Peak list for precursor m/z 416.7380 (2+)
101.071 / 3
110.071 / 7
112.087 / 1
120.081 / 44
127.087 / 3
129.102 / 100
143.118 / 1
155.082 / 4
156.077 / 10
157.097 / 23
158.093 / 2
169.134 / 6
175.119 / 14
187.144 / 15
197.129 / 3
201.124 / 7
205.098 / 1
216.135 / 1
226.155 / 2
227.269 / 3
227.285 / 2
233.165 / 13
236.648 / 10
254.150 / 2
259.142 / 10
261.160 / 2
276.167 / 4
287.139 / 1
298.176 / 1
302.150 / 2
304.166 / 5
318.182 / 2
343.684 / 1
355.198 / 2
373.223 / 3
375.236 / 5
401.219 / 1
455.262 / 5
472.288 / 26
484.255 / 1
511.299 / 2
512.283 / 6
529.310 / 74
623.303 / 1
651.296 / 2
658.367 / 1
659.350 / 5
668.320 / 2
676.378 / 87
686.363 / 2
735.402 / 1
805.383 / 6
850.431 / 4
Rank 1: (+43.01)-IFGPVTR, 80%
Neutral mass: 831.461 Da
Peaks accounted for: 175.119 y1 | 276.167 y2 | 375.236 y3 | 472.288 y4 | 236.648 y4^2+ | 529.310 y5 | 676.378 y6 | 157.097 b1 | 304.166 b2 | 158.093 y1-NH3 | 259.142 y2-NH3 | 455.262 y4-NH3 | 511.299 y5-H2O | 512.283 y5-NH3 | 659.350 y6-NH3 | 129.102 a1 | 127.087 int(GP-CO) | 155.082 int(GP) | 169.134 int(PV-CO) | 197.129 int(PV) | 201.124 int(VT) | 205.098 int(FG) | 254.150 int(GPV) | 298.176 int(PVT) | 302.150 int(FGP) | 355.198 int(GPVT) | 401.219 int(FGPV) | 112.087 imm. R-NH3 | 120.081 imm. F

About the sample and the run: Digestion of the proteins employed trypsin. Frag. method: HCD.